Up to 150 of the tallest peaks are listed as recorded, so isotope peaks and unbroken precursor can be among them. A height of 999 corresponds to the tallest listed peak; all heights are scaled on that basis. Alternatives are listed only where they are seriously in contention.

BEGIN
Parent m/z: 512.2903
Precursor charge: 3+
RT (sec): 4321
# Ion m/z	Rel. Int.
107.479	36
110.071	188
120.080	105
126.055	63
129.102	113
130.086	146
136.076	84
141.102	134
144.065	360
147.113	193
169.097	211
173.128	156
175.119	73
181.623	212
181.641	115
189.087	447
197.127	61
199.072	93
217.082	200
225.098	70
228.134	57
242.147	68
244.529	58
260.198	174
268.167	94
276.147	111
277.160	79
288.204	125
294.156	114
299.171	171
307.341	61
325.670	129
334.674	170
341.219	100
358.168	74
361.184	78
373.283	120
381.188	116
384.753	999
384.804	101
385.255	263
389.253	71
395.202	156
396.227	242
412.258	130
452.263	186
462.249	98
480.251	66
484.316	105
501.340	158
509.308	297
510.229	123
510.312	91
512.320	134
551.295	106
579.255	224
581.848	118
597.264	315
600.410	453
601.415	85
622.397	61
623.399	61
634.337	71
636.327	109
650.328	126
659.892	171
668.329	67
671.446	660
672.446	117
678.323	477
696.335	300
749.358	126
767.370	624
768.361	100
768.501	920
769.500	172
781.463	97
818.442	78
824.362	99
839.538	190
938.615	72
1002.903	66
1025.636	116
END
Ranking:
- DTGVHSVAPAVQLLK (99%)
Mods: none | Formula: C68H115N19O21 | Calculated monoisotopic mass: 1533.8515 Da | Explained intensity: 73% | Backbone bonds with an ion: 12 of 14 | Precursor neutral mass: 1533.849 Da | Residues whose order the peaks leave open: D1-T2, G3-V4
Fragment ions: y(7)^2 384.753, y(7) 768.501, y(6) 671.446, b(8) 767.370, b(7)-18 678.323, y(5) 600.410, a(2) 189.087, b(6) 597.264, b(7) 696.335, internal PAVQL 509.308, y(7)^2 13C 385.255, internal PAVQ 396.227, b(6)-18 579.255, internal AP 169.097, b(2) 217.082, y(1) 147.113, y(8) 839.538, immonium H 110.071, y(2) 260.198, y(7) 13C 769.500, y(13)^2 659.892, internal AVQ 299.171, y(4) 501.340, internal TGVH 395.202, y(1)-17 130.086, internal AP-28 141.102, internal AVQL 412.258, b(8)-18 749.358, b(5) 510.229, y(3) 373.283, y(11)^2 581.848, y(6) 13C 672.446, internal GVHS 381.188, y(10) 1025.636, internal GVH 294.156, y(1)-18 129.102, y(4)-17 484.316, internal VQL 341.219, internal VAP 268.167, b(2)-18 199.072, internal PAVQL 13C 510.312, y(5) 13C 601.415, y(9) 938.615, internal HS 225.098, internal PAVQLL 622.397, internal VQ 228.134

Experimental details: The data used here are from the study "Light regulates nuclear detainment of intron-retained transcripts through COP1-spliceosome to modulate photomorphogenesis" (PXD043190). The sample material stems from Arabidopsis thaliana. Sample details: genotype: DCS3 overexpression (HA tag); treatment: immunoprecipitation bait DCS3 (HA tag). Enzymatic digestion was performed using trypsin. The instrument in this experiment was Orbitrap Fusion; ions were fragmented by HCD.